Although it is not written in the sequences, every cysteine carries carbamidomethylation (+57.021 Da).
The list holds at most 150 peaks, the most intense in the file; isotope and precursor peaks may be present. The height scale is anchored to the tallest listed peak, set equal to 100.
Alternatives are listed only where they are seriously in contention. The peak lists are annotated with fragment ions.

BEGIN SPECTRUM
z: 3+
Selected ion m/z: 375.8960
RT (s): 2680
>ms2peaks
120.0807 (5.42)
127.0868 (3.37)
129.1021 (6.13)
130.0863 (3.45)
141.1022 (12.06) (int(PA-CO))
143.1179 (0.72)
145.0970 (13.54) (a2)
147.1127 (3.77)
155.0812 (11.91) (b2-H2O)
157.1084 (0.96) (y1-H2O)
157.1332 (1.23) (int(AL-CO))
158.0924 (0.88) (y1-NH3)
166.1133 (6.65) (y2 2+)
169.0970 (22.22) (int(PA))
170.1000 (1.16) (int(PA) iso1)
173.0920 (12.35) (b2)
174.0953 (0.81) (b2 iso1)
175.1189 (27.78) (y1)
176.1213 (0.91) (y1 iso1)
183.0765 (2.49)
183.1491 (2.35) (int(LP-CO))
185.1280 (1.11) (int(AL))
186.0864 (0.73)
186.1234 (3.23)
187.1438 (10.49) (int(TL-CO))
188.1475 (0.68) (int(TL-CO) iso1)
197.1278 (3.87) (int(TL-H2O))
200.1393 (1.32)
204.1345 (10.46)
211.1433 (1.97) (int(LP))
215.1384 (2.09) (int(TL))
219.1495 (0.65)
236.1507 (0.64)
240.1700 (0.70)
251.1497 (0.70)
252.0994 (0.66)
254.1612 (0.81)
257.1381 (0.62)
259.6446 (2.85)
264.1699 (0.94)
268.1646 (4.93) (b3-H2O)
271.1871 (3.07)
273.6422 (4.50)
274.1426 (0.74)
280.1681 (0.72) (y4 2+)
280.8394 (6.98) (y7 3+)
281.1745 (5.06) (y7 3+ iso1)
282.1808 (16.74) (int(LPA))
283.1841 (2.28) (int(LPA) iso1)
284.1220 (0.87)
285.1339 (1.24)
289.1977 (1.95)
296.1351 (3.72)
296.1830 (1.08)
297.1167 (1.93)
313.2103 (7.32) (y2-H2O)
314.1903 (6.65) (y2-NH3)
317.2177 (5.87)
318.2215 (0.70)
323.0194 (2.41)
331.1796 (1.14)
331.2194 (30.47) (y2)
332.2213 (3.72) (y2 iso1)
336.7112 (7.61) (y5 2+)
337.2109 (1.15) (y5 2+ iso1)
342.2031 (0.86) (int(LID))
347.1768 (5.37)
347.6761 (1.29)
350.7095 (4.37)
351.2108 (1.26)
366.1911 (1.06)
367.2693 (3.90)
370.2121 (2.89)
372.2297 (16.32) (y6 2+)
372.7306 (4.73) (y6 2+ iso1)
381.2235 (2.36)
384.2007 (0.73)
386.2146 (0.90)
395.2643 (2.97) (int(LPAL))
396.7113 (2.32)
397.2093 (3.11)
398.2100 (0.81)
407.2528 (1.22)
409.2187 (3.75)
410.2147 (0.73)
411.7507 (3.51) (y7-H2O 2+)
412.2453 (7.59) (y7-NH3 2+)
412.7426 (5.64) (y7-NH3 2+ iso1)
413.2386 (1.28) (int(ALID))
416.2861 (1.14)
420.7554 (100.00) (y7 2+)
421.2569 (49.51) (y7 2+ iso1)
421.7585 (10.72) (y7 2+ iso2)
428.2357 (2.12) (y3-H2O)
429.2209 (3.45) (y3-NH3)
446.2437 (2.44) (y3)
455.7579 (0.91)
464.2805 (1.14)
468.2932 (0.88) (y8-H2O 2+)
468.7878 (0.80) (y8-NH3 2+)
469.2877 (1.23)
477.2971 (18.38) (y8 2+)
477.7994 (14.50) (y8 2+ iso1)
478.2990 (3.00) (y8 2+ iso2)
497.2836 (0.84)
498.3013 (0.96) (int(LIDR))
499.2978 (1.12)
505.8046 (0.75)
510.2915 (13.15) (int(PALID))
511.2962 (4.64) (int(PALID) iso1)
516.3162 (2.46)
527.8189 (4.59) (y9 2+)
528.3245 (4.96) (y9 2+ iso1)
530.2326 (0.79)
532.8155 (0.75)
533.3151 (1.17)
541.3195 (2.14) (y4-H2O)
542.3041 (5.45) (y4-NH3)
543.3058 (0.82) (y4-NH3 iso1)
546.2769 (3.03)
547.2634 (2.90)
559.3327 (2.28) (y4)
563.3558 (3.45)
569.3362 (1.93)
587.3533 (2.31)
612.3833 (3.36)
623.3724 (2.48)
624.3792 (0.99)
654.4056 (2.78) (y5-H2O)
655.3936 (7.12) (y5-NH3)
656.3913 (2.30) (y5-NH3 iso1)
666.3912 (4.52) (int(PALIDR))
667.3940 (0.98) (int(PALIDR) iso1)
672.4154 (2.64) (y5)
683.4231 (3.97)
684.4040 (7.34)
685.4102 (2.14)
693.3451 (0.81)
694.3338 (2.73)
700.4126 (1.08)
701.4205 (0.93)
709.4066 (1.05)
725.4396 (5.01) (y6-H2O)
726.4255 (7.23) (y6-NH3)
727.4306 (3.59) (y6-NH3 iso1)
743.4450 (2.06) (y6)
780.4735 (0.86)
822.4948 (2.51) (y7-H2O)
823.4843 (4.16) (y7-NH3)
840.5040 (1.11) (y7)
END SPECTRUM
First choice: ATLPALIDRR - firm
PTMs: none; Calculated monoisotopic mass: 1124.6666 Da; Mass error: -0.4 ppm; Cleavages seen: 9 of 9
Probably co-isolated: QANLHFVIGK/3 at m/z 376.22, with y1 147.11, y2 204.13, y3 317.22, y4 416.29, y5 563.36, y6 700.41

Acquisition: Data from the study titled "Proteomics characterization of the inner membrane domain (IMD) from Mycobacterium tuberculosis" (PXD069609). organism=Mycobacterium tuberculosis TBR27. Recorded for this sample: material: inner membrane domain fraction; medium: Middlebrook 7H9 with OADC. Digestion: trypsin. Instrument used: Q Exactive.